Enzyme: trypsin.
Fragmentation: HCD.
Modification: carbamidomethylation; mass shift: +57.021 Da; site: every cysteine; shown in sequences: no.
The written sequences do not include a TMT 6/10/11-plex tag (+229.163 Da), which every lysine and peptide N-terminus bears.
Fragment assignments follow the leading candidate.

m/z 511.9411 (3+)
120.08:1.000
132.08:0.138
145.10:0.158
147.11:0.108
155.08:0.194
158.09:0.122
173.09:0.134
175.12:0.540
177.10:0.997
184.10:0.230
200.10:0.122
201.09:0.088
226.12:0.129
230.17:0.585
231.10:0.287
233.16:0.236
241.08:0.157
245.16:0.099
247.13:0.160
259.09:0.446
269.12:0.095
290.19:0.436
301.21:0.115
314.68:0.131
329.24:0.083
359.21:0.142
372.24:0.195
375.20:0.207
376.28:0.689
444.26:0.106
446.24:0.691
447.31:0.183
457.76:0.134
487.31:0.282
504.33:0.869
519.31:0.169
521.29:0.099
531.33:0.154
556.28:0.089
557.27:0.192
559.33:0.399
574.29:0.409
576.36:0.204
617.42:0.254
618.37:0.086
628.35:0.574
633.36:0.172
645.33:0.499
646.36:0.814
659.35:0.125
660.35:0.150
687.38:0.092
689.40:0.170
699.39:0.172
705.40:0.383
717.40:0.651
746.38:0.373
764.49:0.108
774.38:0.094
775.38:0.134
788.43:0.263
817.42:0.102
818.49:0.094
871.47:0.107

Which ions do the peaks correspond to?
y1 175.12, y3 375.20, y5 574.29, y6 645.33, y7 746.38, y8 817.42, b1 359.21, b3 559.33, b4 646.36, b5 717.40, b6 788.43, y1-17 158.09, y5-18 556.28, y5-17 557.27, b4-18 628.35, b5-18 699.39, b7-18 871.47, a3 531.33, a4 618.37, a5 689.40, intact tag 230.17

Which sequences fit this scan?
ESLSAATAQAAER, 99%

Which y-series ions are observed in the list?
y1, y3, y5, y6, y7 and y8.

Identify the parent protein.
Intermembrane lipid transfer protein VPS13C (VPS13C, Q709C8), residues 1212 to 1224.

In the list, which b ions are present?
b1, b3, b4, b5 and b6.

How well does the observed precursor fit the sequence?
m/z (calc) = 511.9405; error = +1.1 ppm.